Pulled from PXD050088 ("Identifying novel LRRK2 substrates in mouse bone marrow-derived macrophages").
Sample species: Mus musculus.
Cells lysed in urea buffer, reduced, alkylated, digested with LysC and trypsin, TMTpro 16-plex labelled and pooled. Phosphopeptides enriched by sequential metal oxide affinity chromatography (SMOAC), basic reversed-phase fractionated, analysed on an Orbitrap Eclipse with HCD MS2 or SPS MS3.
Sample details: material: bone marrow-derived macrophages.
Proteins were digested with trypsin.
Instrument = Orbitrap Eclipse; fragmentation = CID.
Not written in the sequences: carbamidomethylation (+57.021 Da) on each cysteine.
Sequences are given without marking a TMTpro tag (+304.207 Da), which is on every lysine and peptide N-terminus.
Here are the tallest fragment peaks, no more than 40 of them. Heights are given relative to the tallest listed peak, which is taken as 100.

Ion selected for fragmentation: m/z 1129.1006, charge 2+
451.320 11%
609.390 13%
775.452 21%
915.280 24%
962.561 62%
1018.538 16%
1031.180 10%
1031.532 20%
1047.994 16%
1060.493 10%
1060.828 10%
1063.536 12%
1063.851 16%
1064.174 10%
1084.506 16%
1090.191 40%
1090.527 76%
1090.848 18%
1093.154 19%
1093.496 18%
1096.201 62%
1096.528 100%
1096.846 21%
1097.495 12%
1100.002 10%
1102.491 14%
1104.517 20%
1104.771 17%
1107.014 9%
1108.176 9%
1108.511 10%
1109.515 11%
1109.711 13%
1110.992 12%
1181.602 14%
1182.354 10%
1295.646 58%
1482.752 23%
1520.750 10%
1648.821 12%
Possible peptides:
1. LIEDNEYNPQQGTK: 99%
Elemental formula: C86[13C]14H159N21[15N]4O33; Precursor mass error: -0.7 ppm; Explained intensity: 27%; Bonds covered: 7 of 13; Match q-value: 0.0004; Protein match: Tyrosine-protein kinase Fgr (Fgr, P14234); Location: 394-407; Protein's organism: Mus musculus; Precursor neutral mass: 2256.187 Da
Peak annotations: 451.320 y1, 609.390 y3, 775.452 b4, 962.561 y6, 1018.538 b6, 1181.602 b7, 1295.646 b8, 1482.752 y10, 1520.750 b10, 1648.821 b11